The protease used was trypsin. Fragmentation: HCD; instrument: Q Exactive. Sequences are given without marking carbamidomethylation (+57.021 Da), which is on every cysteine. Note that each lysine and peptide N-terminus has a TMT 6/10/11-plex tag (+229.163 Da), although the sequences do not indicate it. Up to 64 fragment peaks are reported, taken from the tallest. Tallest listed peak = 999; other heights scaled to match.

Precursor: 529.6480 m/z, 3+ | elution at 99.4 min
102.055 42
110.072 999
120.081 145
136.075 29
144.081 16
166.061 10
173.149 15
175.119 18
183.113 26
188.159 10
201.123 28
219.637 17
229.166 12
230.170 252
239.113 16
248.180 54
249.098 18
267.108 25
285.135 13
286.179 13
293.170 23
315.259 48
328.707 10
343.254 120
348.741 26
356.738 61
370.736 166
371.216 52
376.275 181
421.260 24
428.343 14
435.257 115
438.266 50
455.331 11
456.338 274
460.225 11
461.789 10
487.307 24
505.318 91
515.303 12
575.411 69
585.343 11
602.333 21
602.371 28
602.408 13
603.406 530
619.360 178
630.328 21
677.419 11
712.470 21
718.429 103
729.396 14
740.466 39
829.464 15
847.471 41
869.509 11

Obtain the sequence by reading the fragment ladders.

Precursor at m/z 529.6480 and 3+, hence neutral mass 1585.922 Da.

Beginning at water plus a proton (19.018), read the y ions from the C-terminus:
y1 376.275: +357.257 = K(+229.16)
y2 505.318: +129.043 = E
y3 619.360: +114.042 = N
y4 718.429: +99.069 = V
y5 847.471: +129.042 = E
Mass difference, last y ion to MH+: 739.46 = a gap that this step does not resolve

From the N-terminus, the b series, with one proton (1.007) as its origin:
b1 343.254: +342.247 = L/I with the terminal +229.16
b2 456.338: +113.084 = L/I
b3 603.406: +147.068 = F
b4 740.466: +137.060 = H
b5 869.509: +129.043 = E

Assigned peptide ILFHEVNEK, theoretical mass 1585.923 Da. The mass differences alone cannot distinguish L from I.

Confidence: 99%
Peak identities:
110.072 → imm H
603.406 → b3+
456.338 → b2+
230.170 → intact tag
376.275 → y1+
619.360 → y3+
370.736 → b4++
120.081 → imm F
343.254 → b1+
435.257 → b5++
718.429 → y4+
505.318 → y2+
575.411 → a3+
315.259 → a1+
102.055 → imm E
847.471 → y5+
740.466 → b4+
267.108 → int(HE)
487.307 → y2-H2O+
712.470 → a4+
602.333 → y3-NH3+
249.098 → int(HE-H2O)
239.113 → int(HE-CO)
829.464 → y5-H2O+
428.343 → a2+
285.135 → int(FH)
869.509 → b5+